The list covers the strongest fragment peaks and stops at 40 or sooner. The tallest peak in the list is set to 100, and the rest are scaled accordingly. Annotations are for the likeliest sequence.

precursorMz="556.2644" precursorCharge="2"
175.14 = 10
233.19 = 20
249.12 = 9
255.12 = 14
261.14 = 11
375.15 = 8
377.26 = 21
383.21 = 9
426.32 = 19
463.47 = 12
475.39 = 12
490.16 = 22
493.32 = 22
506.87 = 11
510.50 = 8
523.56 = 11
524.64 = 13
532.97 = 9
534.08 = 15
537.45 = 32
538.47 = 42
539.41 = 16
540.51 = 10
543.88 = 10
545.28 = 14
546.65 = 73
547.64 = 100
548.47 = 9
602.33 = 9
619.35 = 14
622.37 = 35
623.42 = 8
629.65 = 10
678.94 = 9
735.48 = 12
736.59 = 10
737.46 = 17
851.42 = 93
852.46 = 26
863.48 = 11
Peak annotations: 175.14 y1, 233.19 a2, 261.14 b2, 375.15 b3, 426.32 y7++, 475.39 y4, 490.16 b4, 547.64 precursor-H2O++, 619.35 b5-H2O, 622.37 y5, 623.42 y5 13C, 737.46 y6, 851.42 y7, 852.46 y7 13C
Leading candidate: FINDM(ox)SNVR
Confidence: very high
Runners-up: none
PTMs: oxidation on M5
Formula: C46H74N14O16S
Monoisotopic mass: 1110.5128 Da
Precursor mass error: +1.3 ppm
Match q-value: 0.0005
Neutral mass: 1110.514 Da
Order taken from the database: F1-I2, S6-V8

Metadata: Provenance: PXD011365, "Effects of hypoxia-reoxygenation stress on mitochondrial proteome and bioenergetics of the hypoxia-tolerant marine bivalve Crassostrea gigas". The sample under study is from Magallana gigas. The digest was prepared with trypsin. Precursors were fragmented using CID. The fragment scans are low resolution (about ±0.5 m/z).